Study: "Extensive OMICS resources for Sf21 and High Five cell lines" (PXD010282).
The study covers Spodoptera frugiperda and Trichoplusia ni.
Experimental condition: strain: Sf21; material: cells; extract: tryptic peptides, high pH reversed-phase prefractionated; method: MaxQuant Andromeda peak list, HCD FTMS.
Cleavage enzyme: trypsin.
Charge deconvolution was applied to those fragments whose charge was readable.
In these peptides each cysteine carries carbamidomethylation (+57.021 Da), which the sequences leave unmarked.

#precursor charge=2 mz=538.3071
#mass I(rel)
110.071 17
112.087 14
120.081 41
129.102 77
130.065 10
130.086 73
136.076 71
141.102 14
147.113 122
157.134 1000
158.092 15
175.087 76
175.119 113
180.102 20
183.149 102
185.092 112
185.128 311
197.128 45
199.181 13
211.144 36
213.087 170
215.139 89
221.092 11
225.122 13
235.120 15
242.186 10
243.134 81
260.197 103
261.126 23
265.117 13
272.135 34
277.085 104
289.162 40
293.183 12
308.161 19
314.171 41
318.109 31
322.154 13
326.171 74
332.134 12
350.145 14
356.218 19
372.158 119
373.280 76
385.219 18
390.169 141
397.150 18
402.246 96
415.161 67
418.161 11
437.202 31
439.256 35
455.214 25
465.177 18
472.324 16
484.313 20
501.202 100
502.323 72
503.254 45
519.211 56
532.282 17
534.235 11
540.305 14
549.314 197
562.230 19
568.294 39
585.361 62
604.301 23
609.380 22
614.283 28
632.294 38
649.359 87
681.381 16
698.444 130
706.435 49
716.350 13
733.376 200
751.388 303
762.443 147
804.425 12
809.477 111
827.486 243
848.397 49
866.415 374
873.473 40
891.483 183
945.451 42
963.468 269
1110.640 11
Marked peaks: [(129.102, "y1-18"), (130.086, "y1-17"), (147.113, "y1"), (157.134, "a2"), (185.128, "b2"), (242.186, "y2-18"), (260.197, "y2"), (314.171, "b3"), (356.218, "internal LEL"), (372.158, "internal ELM[Oxidation]-18"), (373.280, "y3"), (390.169, "internal ELM[Oxidation]"), (484.313, "y4-18"), (502.323, "y4"), (503.254, "internal LELM[Oxidation]"), (519.211, "internal ELM[Oxidation]E"), (585.361, "y5-64"), (649.359, "y5"), (698.444, "y6-64"), (762.443, "y6"), (827.486, "y7-64"), (873.473, "y7-18"), (891.483, "y7")]
Peptide call: ALELM[Oxidation]ELLK 0.99
Modifications: oxidation on M5 | Chemical formula: C48H86N10O15S | Theoretical neutral mass: 1074.5995 Da | Precursor mass error: +0.2 ppm | Bonds covered: 7 of 8 | Precursor neutral mass: 1074.600 Da